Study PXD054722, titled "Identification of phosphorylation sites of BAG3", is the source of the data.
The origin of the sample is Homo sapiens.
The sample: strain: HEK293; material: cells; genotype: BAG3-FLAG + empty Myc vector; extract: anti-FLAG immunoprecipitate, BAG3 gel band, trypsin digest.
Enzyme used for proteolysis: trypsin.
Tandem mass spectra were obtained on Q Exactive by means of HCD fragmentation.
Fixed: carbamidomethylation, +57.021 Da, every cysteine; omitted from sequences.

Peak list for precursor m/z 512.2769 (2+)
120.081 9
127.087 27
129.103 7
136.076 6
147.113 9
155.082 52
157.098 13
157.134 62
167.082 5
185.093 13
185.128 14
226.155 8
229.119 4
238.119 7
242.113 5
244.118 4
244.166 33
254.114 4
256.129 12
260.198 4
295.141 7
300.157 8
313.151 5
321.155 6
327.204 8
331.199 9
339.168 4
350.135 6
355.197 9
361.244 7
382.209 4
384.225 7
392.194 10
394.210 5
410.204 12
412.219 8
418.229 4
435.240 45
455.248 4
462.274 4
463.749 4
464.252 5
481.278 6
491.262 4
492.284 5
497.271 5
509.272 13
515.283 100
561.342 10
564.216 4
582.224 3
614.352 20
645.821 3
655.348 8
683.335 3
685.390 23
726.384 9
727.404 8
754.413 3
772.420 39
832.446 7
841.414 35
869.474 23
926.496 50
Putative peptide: PGPSAVPSSPK
Assignment confidence: 99%
Elemental formula: C45H74N12O15 | Monoisotopic mass: 1022.5397 Da | Mass error: -0.4 ppm | Explained intensity: 69% | Species: Homo sapiens | Precursor neutral mass: 1022.539 Da | Specificity: one end was not made by the enzyme
Labelled peaks:
127.087 → a2+
129.103 → y1-H2O+
147.113 → y1+
155.082 → b2+
157.098 → internal-PS-CO
167.082 → internal-PS-H2O
185.093 → internal-PS
226.155 → y2-H2O+
238.119 → internal-PSA-H2O
242.113 → internal-GPS
244.166 → y2+
256.129 → internal-PSA
313.151 → internal-GPSA
321.155 → b4-H2O+
331.199 → y3+
339.168 → b4+
355.197 → internal-PSAV
382.209 → a5+
392.194 → b5-H2O+
410.204 → b5+
418.229 → y4+
435.240 → y9++
463.749 → y10++
481.278 → a6+
491.262 → b6-H2O+
497.271 → y5-H2O+
509.272 → b6+
515.283 → y5+
614.352 → y6+
685.390 → y7+
754.413 → y8-H2O+
772.420 → y8+
869.474 → y9+
926.496 → y10+